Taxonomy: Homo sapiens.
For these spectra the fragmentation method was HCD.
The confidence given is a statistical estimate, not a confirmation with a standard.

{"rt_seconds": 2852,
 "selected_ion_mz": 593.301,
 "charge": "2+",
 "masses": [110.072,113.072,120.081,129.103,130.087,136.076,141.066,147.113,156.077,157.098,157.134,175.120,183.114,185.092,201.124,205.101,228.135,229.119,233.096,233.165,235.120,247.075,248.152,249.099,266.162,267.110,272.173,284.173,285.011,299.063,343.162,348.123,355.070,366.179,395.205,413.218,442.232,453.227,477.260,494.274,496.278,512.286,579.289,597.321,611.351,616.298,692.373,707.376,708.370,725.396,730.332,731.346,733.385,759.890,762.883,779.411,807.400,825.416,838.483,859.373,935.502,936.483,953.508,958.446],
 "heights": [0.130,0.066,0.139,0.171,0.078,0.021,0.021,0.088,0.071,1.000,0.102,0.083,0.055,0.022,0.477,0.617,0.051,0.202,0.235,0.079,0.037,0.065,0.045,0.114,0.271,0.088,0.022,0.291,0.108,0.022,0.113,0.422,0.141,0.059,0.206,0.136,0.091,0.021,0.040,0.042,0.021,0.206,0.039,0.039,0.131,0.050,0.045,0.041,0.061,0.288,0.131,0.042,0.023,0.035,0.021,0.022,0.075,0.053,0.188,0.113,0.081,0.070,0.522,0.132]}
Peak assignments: immonium H (110.07), y1-H2O (129.10), y1-NH3 (130.09), y1 (147.11), int. DL-CO (201.12), a2 (205.10), int. LN (228.14), int. DL (229.12), b2 (233.10), int. MD (247.08), int. EH-H2O (249.10), y2-H2O (266.16), int. EH (267.11), y2 (284.17), int. DLN (343.16), b3 (348.12), int. VEH (366.18), y3-H2O (395.21), y3 (413.22), int. DLNV (442.23), y8++ (477.26), y4-H2O (494.27), y4 (512.29), y5 (611.35), y6-NH3 (708.37), y6 (725.40), y7 (838.48), y8-H2O (935.50), y8-NH3 (936.48), y8 (953.51)
Peptide call: TMDLNVVEHK
Probability: 0.99
Modified residues: none
Backbone bonds with an ion: 8 of 9
Source protein: Transformation/transcription domain-associated protein (TRRAP, Q9Y4A5)
Residues: 1324-1333